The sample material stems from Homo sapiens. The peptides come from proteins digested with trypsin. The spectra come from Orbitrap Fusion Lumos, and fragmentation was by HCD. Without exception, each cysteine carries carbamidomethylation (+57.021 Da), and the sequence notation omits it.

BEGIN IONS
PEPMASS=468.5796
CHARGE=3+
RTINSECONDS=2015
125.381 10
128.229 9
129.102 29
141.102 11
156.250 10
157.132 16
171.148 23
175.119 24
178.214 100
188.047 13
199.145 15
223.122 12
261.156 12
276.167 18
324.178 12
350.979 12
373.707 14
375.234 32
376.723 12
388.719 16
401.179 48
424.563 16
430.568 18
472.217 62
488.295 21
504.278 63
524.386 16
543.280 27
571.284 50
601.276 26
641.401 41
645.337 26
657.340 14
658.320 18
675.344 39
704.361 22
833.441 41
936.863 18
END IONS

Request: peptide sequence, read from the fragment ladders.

The precursor at m/z 468.5796 with charge 3+ has a neutral mass of 1402.717 Da.

y series, reading in from the C-terminus, initial value water plus a proton (19.018):
y1 175.119: +156.101 = R
y2 276.167: +101.048 = T
y3 375.234: +99.067 = V
y4 504.278: +129.044 = E
y? 833.441: +329.163 = residues not identified by this step
From the last y ion to the intact peptide (MH+): 570.28 = residues not identified by this step

b ions, from the N-terminus, starting at a proton (1.007):
b? 401.179: +400.172 = residues not identified by this step
b? 472.217: +71.038 = A
b? 571.284: +99.067 = V
b? 658.320: +87.036 = S

The complement of y 504.278 lies 242.13 from b 658.320: possibly E + L/I, or K + N (order not shown)

Partial sequence: [400.172]AVS[242.13]EVTR.

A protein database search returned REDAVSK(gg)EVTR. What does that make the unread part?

400.172 = RED (calculated 400.171)
242.13 = K(gg) (calculated 242.138)
Peptide mass: 1402.716 Da (calculated).

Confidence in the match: 0.99
Identified fragments:
y1: 175.119
y2: 276.167
y3: 375.234
y4: 504.278
y5++: 373.707
y6: 833.441
b3: 401.179
b4: 472.217
b5: 571.284
b6: 658.320